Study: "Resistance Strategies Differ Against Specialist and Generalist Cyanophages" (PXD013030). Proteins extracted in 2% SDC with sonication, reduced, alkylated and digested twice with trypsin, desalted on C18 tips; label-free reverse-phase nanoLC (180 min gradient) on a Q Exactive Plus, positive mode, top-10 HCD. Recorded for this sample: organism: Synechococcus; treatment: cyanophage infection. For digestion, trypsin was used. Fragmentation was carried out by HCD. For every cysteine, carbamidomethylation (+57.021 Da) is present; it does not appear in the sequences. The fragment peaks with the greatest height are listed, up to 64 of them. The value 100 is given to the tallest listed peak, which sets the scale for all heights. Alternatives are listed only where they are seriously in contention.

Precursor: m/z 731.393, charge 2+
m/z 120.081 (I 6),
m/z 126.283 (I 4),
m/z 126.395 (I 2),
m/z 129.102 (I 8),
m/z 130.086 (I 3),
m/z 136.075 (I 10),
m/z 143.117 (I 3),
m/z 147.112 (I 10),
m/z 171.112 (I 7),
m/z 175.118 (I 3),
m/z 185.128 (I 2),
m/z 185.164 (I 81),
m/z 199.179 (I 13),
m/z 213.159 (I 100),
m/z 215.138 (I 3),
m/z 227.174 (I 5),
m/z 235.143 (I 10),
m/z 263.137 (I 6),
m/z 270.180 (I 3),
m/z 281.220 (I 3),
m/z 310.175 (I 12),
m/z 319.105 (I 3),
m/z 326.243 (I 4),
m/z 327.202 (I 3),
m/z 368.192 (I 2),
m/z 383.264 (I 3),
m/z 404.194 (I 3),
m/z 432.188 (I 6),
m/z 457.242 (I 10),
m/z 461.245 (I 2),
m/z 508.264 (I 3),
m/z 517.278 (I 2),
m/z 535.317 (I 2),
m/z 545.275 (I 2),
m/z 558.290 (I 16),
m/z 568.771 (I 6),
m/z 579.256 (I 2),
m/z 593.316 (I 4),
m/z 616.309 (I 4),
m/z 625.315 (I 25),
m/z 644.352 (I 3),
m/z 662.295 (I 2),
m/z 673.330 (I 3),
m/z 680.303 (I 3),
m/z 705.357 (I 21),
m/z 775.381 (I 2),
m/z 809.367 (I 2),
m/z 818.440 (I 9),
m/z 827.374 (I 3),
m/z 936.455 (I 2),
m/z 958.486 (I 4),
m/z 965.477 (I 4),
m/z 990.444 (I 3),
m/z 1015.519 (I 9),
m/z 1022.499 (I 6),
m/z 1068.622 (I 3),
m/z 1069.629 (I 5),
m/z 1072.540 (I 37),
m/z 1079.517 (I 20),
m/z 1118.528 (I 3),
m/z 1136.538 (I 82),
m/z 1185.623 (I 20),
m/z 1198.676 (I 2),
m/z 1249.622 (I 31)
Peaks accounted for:
* 120.081 = immonium F
* 129.102 = y1-H2O
* 130.086 = y1-NH3
* 136.075 = immonium Y
* 143.117 = internal-IG-CO
* 147.112 = y1
* 171.112 = internal-IG
* 185.164 = a2
* 199.179 = internal-LI-CO
* 213.159 = b2
* 227.174 = internal-LI
* 310.175 = y2
* 319.105 = internal-GGGM[+15.9949]
* 326.243 = b3
* 383.264 = b4
* 457.242 = y3
* 558.290 = y4
* 568.771 = y10(2+)
* 593.316 = y11-CH4SO(2+)
* 616.309 = y11-H2O(2+)
* 625.315 = y11(2+)
* 705.357 = y5
* 818.440 = y6
* 965.477 = y7
* 1015.519 = y9-CH4SO
* 1022.499 = y8
* 1072.540 = y10-CH4SO
* 1079.517 = y9
* 1118.528 = y10-H2O
* 1136.538 = y10
* 1185.623 = y11-CH4SO
* 1249.622 = y11
Possible identities:
1. VLIGGGM[+15.9949]IFTFYK, probability 99%
Modifications: oxidation on M7 | Formula: C71H108N14O17S | Calculated monoisotopic mass: 1460.7738 Da | Intensity explained: 85% | Bonds covered: 11 of 12